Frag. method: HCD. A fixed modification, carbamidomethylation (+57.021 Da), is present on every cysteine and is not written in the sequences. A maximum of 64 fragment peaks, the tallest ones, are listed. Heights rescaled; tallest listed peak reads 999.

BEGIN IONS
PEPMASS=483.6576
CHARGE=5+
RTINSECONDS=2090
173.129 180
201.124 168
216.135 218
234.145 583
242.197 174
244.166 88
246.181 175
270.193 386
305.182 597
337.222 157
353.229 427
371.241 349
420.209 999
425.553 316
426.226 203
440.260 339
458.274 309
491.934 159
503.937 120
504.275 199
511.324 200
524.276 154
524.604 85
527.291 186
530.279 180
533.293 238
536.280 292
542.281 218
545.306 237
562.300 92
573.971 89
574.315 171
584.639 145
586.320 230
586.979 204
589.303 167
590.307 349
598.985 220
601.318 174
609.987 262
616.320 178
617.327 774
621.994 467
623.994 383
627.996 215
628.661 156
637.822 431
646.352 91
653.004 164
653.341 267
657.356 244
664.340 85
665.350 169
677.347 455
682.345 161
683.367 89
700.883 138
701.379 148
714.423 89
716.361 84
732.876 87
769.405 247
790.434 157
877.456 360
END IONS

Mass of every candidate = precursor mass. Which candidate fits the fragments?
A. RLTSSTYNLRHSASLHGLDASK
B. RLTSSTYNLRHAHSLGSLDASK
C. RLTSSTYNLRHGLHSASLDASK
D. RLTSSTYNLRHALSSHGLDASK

B = RLTSSTYNLRHAHSLGSLDASK. Ion types: b and y; matched: 14 for A, 21 for B, 15 for C and 15 for D.

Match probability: 99%
Labelled peaks:
int SL-CO	173.129
int SL	201.124
y2-H2O	216.135
y2	234.145
a2	242.197
b2	270.193
y3	305.182
b3-H2O	353.229
b3	371.241
y4	420.209
b4-H2O	440.260
b4	458.274
b5-H2O	527.291
y5	533.293
b14+++	542.281
b5	545.306
y16+++	590.307
b16+++	598.985
y17+++	623.994
b17+++	627.996
b6	646.352
y18+++	653.004
y18+++ isotope	653.341
b11++	665.350
y7	677.347
b12++	700.883
b12++ isotope	701.379
b13++	769.405
y8	790.434
y9	877.456